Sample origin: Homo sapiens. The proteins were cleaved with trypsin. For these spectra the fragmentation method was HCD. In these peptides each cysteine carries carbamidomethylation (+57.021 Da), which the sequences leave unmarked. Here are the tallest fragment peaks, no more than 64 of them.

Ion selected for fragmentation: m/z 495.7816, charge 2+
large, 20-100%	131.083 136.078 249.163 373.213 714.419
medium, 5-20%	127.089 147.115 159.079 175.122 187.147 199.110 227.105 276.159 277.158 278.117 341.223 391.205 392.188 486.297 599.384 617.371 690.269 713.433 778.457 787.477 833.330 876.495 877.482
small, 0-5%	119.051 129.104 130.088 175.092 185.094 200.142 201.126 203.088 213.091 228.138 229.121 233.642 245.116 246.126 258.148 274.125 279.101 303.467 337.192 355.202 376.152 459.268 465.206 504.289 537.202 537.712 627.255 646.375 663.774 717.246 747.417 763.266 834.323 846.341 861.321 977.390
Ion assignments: 147.115 (y1), 276.159 (y2), 373.213 (y3), 486.297 (y4), 599.384 (y5), 714.419 (y6), 877.482 (y7), 277.158 (b2), 392.188 (b3), 129.104 (y1-18), 130.088 (y1-17), 258.148 (y2-18), 355.202 (y3-18), 249.163 (a2), 199.110 (internal PE-28), 201.126 (internal N[Deamidated]L-28), 227.105 (internal PE), 229.121 (internal N[Deamidated]L), 279.101 (internal YN[Deamidated]), 136.078 (imm(Y))
Leading candidate: LYN[Deamidated]LLPEK
Probability correct: 98%
PTMs: deamidation on N3; Calculated mass: 989.5433 Da; Backbone bonds with an ion: 7 of 7; Protein match: Tyrosine aminotransferase (TAT, P17735); Taxon: Homo sapiens